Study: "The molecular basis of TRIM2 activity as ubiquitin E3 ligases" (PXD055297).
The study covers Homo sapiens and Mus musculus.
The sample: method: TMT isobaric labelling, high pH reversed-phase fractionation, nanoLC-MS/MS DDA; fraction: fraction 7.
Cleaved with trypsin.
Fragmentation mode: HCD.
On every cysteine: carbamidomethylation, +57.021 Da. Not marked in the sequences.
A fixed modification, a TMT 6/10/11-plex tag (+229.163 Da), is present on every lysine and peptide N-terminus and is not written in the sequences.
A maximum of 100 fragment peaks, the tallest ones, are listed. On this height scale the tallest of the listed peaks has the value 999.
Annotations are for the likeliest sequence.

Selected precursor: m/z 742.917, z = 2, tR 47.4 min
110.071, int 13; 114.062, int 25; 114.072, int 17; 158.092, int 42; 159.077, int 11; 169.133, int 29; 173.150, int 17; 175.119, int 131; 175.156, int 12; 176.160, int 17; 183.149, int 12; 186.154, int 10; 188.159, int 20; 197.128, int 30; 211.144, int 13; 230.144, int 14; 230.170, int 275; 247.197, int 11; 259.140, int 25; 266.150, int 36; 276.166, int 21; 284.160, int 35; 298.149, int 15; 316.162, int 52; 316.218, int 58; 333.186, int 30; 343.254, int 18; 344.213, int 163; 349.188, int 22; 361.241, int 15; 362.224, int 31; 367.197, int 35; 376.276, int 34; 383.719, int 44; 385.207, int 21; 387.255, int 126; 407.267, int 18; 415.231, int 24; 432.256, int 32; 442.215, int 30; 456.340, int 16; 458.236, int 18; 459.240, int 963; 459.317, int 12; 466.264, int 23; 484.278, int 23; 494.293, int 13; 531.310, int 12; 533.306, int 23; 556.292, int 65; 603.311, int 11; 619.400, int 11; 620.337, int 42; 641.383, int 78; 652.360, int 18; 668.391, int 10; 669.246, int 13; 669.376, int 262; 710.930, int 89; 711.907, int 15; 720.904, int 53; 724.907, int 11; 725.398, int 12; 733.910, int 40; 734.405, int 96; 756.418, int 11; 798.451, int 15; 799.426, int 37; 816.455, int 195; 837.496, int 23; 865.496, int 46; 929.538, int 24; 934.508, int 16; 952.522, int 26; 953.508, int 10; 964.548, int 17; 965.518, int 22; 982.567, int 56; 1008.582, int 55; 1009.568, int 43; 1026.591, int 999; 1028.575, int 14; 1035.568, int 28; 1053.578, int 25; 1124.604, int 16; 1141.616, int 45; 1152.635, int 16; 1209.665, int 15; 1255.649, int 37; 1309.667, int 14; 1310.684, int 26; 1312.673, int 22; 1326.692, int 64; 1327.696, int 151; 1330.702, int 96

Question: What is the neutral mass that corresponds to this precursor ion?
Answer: 1483.819 Da. Working: subtract the proton mass 1.00728 from the m/z, then multiply by 2.

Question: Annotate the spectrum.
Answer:
| m/z | ion |
|---|---|
| 175.119 | y1 |
| 276.166 | y2 |
| 333.186 | y3 |
| 432.256 | y4 |
| 533.306 | y5 |
| 620.337 | y6 |
| 816.455 | y8 |
| 929.538 | y9 |
| 1026.591 | y10 |
| 1141.616 | y11 |
| 344.213 | b1 |
| 459.240 | b2 |
| 556.292 | b3 |
| 669.376 | b4 |
| 865.496 | b6 |
| 952.522 | b7 |
| 1053.578 | b8 |
| 1152.635 | b9 |
| 1209.665 | b10 |
| 158.092 | y1-NH3 |
| 259.140 | y2-NH3 |
| 316.162 | y3-NH3 |
| 415.231 | y4-NH3 |
| 603.311 | y6-NH3 |
| 798.451 | y8-H2O |
| 799.426 | y8-NH3 |
| 1008.582 | y10-H2O |
| 1009.568 | y10-NH3 |
| 1124.604 | y11-NH3 |
| 442.215 | b2-NH3 |
| 934.508 | b7-H2O |
| 1035.568 | b8-H2O |
| 316.218 | a1 |
| 641.383 | a4 |
| 837.496 | a6 |
| 733.910 | p-H2O²⁺ |
| 734.405 | p-NH3²⁺ |
| 159.077 | int(GT) |
| 169.133 | int(PV-CO) |
| 183.149 | int(PL-CO) |
| 197.128 | int(PV) |
| 211.144 | int(PL) |
| 266.150 | int(PVS-H2O) |
| 284.160 | int(PVS) |
| 385.207 | int(PVST) |
| 407.267 | int(PLPV) |
| 484.278 | int(PVSTV) |
| 494.293 | int(PLPVS) |
| 230.170 | whole tag |

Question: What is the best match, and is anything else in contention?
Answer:
1. NDPLPVSTVGTR 99%

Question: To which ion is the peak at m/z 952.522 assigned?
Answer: The signal at m/z 952.522 is annotated b7: the first 7 residues (NDPLPVS), charge 1+.

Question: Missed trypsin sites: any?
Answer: No.

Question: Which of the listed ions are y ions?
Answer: y1, y2, y3, y4, y5, y6, y8, y9, y10 and y11.

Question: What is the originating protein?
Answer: Integrator complex subunit 13 (IntS13, Q8QZV7, Mus musculus), residues 508 to 519.